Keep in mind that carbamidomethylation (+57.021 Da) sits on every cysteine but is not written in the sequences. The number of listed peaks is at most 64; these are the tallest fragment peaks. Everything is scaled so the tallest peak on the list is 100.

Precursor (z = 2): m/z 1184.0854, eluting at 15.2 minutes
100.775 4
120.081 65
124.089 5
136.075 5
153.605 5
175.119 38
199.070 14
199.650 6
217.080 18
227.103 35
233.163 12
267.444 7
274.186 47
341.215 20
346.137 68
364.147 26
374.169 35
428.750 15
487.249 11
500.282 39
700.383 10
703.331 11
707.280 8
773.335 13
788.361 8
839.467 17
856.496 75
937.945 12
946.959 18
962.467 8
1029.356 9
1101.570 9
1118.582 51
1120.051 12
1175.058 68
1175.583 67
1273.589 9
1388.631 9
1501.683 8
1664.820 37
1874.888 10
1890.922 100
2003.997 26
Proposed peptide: ESFLPEFINGDFDSIRPEVR - 90%
PTMs: none
Formula: C107H159N27O34
Precursor mass error: +0.8 ppm
Neutral mass: 2366.156 Da
Fragment matches: {"y1": 175.119, "y2": 274.186, "y4": 500.282, "y7": 856.496, "y9": 1118.582, "y14": 1664.820, "y16": 1890.922, "y17": 2003.997, "b2": 217.080, "b3": 364.147, "b6": 703.331, "y7-NH3": 839.467, "y9-NH3": 1101.570, "y11-NH3": 1273.589, "b2-H2O": 199.070, "b3-H2O": 346.137, "precursor-H2O²⁺": 1175.058, "precursor-NH3²⁺": 1175.583, "int. PE": 227.103, "int. PEF": 374.169, "int. FLPE": 487.249, "imm F": 120.081}

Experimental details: The sample: material: cells. Digested with trypsin. Instrument of acquisition: Orbitrap Fusion Lumos.